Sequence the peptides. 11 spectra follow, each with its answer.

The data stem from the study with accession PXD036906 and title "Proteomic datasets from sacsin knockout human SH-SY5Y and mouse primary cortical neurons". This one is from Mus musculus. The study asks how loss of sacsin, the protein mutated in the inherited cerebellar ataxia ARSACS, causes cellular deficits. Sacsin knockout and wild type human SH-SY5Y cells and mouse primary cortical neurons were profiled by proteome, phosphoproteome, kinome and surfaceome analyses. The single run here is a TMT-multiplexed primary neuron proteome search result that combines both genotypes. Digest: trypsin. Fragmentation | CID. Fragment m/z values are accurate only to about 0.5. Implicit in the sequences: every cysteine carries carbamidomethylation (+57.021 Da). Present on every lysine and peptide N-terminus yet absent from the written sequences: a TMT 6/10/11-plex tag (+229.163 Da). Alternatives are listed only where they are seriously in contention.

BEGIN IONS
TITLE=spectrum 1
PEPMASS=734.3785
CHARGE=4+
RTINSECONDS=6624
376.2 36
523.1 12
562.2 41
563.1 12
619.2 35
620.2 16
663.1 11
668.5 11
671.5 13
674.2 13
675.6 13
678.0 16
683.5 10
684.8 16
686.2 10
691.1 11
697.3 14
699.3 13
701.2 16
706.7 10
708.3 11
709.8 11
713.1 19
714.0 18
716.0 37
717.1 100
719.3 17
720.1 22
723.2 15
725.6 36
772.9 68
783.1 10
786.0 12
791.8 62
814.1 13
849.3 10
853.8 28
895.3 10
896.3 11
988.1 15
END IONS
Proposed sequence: DVAWLGDCDQGCLALADLLGWK
Chance of being right: 0.90
Could also be: -
Annotation: y1+ +K (376.2); y2+ +W (562.2); y3+ +G (619.2); y14++ (895.3); b4+ (701.2); b14++ (896.3); b16++ +LA (988.1); y2+ iso1 (563.1); y3+ iso1 (620.2)

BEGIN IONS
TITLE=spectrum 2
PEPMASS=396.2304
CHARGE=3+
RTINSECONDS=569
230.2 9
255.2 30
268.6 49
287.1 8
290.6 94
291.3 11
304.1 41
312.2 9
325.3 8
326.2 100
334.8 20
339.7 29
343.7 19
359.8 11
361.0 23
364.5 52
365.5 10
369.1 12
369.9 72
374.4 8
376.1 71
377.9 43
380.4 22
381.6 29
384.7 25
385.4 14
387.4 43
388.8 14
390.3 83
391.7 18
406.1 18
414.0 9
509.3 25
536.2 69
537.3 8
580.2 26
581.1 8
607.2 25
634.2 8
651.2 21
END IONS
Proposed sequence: HAAAACK
Chance of being right: 0.98
Could also be: -
Annotation: y1+ +K (376.1); y2+ +C (536.2); y2++ (268.6); y3+ +A (607.2); y3++ (304.1); y4++ +A (339.7); b3++ +HAA (255.2); b4+ +A (580.2); b4++ (290.6); b5+ +A (651.2); b5++ (326.2); b6++ +C (406.1); precursor-H2O+++ (390.3); y2+ iso1 (537.3); b4+ iso1 (581.1)

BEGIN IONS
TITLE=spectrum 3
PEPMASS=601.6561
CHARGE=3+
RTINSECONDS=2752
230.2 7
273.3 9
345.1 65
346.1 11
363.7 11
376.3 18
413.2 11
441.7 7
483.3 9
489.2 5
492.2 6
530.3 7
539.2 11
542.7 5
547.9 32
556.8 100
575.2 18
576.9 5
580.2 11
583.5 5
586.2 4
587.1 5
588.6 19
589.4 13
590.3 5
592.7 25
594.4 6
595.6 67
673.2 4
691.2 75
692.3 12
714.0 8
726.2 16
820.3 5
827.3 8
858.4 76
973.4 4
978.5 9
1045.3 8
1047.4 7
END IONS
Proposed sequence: LMDHVGTEPSMK
Chance of being right: 0.99
Could also be: -
Annotation: y1+ +K (376.3); y3+ +SM (594.4); y4+ +P (691.2); y5+ +E (820.3); y7+ +GT (978.5); y8++ +V (539.2); b4+ (726.2); b4++ (363.7); b5++ +V (413.2); b6++ +G (441.7); b7++ +T (492.2); b8++ +E (556.8); y2-H2O+ (489.2); y8-H2O++ (530.3); b7-H2O++ (483.3); b8-H2O++ (547.9); precursor-H2O+++ (595.6); y4+ iso1 (692.3)

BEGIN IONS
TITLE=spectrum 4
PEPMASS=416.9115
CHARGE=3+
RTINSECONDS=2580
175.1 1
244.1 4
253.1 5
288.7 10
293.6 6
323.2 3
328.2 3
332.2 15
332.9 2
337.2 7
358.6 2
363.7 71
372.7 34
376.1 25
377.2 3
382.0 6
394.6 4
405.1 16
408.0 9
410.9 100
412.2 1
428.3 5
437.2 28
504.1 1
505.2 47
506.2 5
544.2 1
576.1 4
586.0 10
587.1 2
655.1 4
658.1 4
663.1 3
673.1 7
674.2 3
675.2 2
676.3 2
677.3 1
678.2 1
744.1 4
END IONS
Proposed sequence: DLQSAEK
Chance of being right: 0.98
Could also be: -
Annotation: y1+ +K (376.1); y2+ +E (505.2); y2++ (253.1); y3+ +A (576.1); y3++ (288.7); y4+ +S (663.1); y4++ (332.2); b3+ +DLQ (586.0); b4+ +S (673.1); b4++ (337.2); b5+ +A (744.1); b5++ (372.7); b6++ +E (437.2); b4-H2O+ (655.1); b5-H2O++ (363.7); precursor-H2O+++ (410.9); y1+ iso1 (377.2); y2+ iso1 (506.2); b3+ iso1 (587.1); b4+ iso1 (674.2)

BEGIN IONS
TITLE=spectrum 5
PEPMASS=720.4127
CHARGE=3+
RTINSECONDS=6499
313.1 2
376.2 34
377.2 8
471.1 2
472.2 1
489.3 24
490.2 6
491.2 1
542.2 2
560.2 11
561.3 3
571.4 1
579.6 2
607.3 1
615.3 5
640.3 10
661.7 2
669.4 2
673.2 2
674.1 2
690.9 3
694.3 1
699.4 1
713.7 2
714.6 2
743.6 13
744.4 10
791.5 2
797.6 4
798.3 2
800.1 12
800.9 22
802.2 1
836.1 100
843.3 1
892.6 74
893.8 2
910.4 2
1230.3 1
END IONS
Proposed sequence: LEEEIDSLAQELALK
Chance of being right: 0.99
Could also be: -
Annotation: y1+ +K (376.2); y2+ +L (489.3); y3+ +A (560.2); y4+ +L (673.2); b9++ (615.3); b11++ +QE (743.6); b12++ +L (800.1); b13++ +A (836.1); b14++ +L (892.6); y3-H2O+ (542.2); precursor-H2O+++ (714.6); y1+ iso1 (377.2); y2+ iso1 (490.2); y3+ iso1 (561.3)

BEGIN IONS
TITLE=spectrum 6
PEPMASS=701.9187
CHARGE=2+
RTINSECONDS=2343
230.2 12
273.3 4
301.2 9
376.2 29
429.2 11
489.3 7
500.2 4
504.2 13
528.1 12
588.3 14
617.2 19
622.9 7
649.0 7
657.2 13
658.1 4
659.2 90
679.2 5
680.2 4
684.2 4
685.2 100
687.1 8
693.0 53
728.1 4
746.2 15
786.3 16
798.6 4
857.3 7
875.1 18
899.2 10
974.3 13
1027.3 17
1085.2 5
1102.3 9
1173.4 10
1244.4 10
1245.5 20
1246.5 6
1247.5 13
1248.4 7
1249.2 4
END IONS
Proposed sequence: AQVEELQK
Chance of being right: 0.99
Could also be: -
Annotation: y1+ +K (376.2); y2+ +Q (504.2); y3+ +L (617.2); y4+ +E (746.2); y5+ +E (875.1); y6+ +V (974.3); y7+ +Q (1102.3); b1+ +A (301.2); b2+ +Q (429.2); b3+ +V (528.1); b4+ +E (657.2); b5+ +E (786.3); b6+ +L (899.2); b7+ +Q (1027.3); y4-H2O+ (728.1); y5-H2O+ (857.3); y7-NH3+ (1085.2); a3+ (500.2); precursor-H2O++ (693.0); b4+ iso1 (658.1)

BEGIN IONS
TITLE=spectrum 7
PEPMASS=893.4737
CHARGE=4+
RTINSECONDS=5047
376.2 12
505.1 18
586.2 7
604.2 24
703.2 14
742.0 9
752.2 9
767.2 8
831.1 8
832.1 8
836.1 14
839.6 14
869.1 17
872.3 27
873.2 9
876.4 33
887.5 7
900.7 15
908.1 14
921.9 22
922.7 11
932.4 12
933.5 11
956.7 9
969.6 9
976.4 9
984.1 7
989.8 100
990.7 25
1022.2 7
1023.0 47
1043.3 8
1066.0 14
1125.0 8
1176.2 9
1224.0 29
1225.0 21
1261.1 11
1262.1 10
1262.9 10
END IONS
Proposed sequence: ETGSVAAVILVHCGQLSDSEEQSLQVVEK
Chance of being right: 0.90
Could also be: -
Annotation: y1+ +K (376.2); y2+ +E (505.1); y25+++ (989.8); b17++ (976.4); y3+ or b4+ (604.2); b5+ or y4+ (703.2); b15++ or y21+++ (876.4)

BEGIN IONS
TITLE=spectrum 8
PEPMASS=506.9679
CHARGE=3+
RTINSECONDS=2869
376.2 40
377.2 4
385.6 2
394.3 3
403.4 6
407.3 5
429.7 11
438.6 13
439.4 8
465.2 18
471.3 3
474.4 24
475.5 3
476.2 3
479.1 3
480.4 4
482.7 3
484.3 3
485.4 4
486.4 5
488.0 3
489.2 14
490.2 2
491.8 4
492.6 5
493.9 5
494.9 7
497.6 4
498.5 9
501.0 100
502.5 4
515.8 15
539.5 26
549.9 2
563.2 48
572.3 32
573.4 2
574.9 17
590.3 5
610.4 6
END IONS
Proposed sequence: NENSLAATLK
Chance of being right: 0.90
Could also be: -
Annotation: y1+ +K (376.2); y2+ +L (489.2); y3+ +T (590.3); b6++ (429.7); b7++ +A (465.2); b8++ +T (515.8); b9++ +L (572.3); b9-H2O++ (563.2); precursor-H2O+++ (501.0); y1+ iso1 (377.2); y2+ iso1 (490.2)

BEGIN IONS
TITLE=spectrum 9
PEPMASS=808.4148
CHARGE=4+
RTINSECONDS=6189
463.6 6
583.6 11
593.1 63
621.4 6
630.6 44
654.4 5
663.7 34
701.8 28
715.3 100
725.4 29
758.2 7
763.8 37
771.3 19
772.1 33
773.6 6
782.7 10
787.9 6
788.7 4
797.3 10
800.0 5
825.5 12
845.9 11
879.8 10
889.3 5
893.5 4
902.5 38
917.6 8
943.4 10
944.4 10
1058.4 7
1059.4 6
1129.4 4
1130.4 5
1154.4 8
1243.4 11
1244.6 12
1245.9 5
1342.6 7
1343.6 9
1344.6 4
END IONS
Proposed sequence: RTPQNVPYQDLPHLVNADGQYLFCR
Chance of being right: 0.99
Could also be: -
Annotation: y5+ (758.2); y7+ +GQ (943.4); y8+ +D (1058.4); y9+ +A (1129.4); y10+ +N (1243.4); y11+ +V (1342.6); y13++ +HL (797.3); y14++ +P (845.9); b10++ (715.3); b11++ +L (771.3); b14+++ +PHL (630.6); b15+++ +V (663.7); b17+++ +NA (725.4); b19+++ +DG (782.7); y13-H2O++ (787.9); b8++ or b13+++ (593.1); y8+ iso1 (1059.4)

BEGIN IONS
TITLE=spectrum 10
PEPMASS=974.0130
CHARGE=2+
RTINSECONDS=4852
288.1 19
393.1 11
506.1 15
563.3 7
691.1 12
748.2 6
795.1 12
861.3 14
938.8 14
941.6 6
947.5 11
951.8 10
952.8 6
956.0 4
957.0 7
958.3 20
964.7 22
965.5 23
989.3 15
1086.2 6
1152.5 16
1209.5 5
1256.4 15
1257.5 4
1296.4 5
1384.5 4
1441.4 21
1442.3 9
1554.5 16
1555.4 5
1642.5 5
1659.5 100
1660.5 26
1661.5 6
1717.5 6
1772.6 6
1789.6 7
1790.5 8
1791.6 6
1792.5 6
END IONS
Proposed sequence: YLGQGLQYGSFTDLR
Chance of being right: 0.99
Could also be: -
Annotation: y2+ +LR (288.1); y7+ (795.1); y8+ +Y (958.3); y9+ +Q (1086.2); y11+ +GL (1256.4); y12+ +Q (1384.5); y13+ +G (1441.4); y14+ +L (1554.5); b1+ +Y (393.1); b2+ +L (506.1); b3+ +G (563.3); b4+ +Q (691.1); b5+ +G (748.2); b6+ +L (861.3); b7+ +Q (989.3); b8+ +Y (1152.5); b9+ +G (1209.5); b10+ +S (1296.4); b13+ +FTD (1659.5); b14+ +L (1772.6); b13-NH3+ (1642.5); precursor-H2O++ (964.7); y11+ iso1 (1257.5); y13+ iso1 (1442.3); y14+ iso1 (1555.4); b13+ iso1 (1660.5)

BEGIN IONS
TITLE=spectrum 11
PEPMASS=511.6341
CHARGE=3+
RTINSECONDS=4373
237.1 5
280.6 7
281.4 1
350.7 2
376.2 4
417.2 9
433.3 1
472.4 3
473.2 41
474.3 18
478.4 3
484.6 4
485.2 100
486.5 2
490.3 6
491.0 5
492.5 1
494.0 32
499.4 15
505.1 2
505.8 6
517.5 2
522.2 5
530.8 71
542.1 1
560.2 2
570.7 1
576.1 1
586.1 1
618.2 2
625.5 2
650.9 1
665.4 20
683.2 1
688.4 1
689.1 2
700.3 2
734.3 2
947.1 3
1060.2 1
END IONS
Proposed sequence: CSVSAVNLPK
Chance of being right: 0.90
Could also be: -
Annotation: y1+ +K (376.2); y2+ +P (473.2); y2++ (237.1); y4+ +NL (700.3); b5+ (734.3); b6++ +V (417.2); b8++ +NL (530.8); precursor-H2O+++ (505.8)